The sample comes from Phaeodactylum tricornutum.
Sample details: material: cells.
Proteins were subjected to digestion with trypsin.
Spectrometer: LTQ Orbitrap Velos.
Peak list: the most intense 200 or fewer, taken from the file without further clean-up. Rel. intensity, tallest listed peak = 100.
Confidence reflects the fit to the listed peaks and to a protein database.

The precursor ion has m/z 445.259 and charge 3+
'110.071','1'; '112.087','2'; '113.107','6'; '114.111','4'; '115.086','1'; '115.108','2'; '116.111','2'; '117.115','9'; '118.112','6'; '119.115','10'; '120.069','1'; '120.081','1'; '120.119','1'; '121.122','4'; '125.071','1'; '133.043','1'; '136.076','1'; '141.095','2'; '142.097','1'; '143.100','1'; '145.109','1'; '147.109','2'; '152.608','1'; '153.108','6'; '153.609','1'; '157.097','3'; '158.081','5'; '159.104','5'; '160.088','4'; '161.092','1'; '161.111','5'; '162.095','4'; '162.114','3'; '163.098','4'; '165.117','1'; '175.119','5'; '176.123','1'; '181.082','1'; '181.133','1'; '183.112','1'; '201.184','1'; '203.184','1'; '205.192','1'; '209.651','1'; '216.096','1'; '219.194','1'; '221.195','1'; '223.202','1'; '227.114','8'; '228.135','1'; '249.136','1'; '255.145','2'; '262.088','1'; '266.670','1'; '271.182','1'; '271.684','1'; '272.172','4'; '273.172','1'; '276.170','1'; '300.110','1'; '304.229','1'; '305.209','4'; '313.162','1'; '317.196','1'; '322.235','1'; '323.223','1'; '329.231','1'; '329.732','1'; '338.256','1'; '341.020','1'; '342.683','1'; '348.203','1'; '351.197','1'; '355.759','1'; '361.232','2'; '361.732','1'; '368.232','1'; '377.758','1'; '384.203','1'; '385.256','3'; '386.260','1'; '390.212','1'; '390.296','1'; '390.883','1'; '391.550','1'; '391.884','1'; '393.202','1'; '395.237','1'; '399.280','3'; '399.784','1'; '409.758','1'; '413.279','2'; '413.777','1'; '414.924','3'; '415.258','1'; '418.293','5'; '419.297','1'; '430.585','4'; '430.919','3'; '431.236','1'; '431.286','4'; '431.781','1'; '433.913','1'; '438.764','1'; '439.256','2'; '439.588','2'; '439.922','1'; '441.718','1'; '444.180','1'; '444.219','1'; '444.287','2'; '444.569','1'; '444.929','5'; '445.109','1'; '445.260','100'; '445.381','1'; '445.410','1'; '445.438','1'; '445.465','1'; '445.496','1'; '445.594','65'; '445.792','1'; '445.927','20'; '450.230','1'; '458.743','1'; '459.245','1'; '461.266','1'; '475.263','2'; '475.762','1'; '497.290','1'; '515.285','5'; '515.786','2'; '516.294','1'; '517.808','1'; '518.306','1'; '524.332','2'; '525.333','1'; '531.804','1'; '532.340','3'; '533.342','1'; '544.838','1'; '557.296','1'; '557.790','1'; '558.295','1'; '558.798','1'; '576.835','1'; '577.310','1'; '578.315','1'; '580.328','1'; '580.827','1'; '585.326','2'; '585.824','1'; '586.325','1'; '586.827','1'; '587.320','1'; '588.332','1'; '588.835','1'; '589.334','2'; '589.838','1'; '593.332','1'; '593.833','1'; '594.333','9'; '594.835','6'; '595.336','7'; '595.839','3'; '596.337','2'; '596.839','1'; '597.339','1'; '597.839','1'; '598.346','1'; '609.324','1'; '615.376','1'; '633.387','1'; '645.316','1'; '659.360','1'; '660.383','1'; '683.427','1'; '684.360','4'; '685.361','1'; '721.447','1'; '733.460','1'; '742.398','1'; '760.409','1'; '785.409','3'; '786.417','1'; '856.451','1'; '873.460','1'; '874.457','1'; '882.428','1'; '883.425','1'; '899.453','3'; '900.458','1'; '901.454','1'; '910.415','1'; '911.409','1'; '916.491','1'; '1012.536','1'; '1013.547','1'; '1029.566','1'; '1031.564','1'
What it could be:
#1 [+304.2054]-INTC[+57.0215]RLPR (99%)
Mods: an iTRAQ 8-plex tag on the N-terminus and carbamidomethylation on C4 | Chemical formula: C49[13C]7H100N19[15N]O15S | Bond coverage: 7 of 7 | Protein: Large ribosomal subunit protein uL23c (rpl23, A0T0I0) | Neutral mass: 1332.755 Da
What each peak is: 112.087 imm(R-NH3), 113.107 reporter, 114.111 reporter, 115.108 reporter, 116.111 reporter, 117.115 reporter, 118.112 reporter, 119.115 reporter, 120.119 reporter, 121.122 reporter, 133.043 imm(C(cam)), 175.119 y1, 176.123 y1 M+1, 255.145 y2-NH3, 271.182 y4²⁺, 271.684 y4²⁺ M+1, 272.172 y2, 342.683 y5-NH3²⁺, 351.197 y5²⁺, 368.232 y3-NH3, 385.256 y3, 386.260 y3 M+1, 418.293 b1, 419.297 b1 M+1, 439.256 p-H2O³⁺, 439.588 p-NH3³⁺, 439.922 p-NH3³⁺ M+1, 445.260 p³⁺, 450.230 y7-NH3²⁺, 458.743 y7²⁺, 459.245 y7²⁺ M+1, 475.263 b5²⁺, 475.762 b5²⁺ M+1, 524.332 y4-NH3, 525.333 y4-NH3 M+1, 531.804 b6²⁺, 532.340 b2, 533.342 b2 M+1, 580.328 b7²⁺, 580.827 b7²⁺ M+1, 615.376 b3-H2O, 633.387 b3, 684.360 y5-NH3, 685.361 y5-NH3 M+1, 785.409 y6-NH3, 786.417 y6-NH3 M+1, 899.453 y7-NH3, 900.458 y7-NH3 M+1, 901.454 y7-NH3 M+2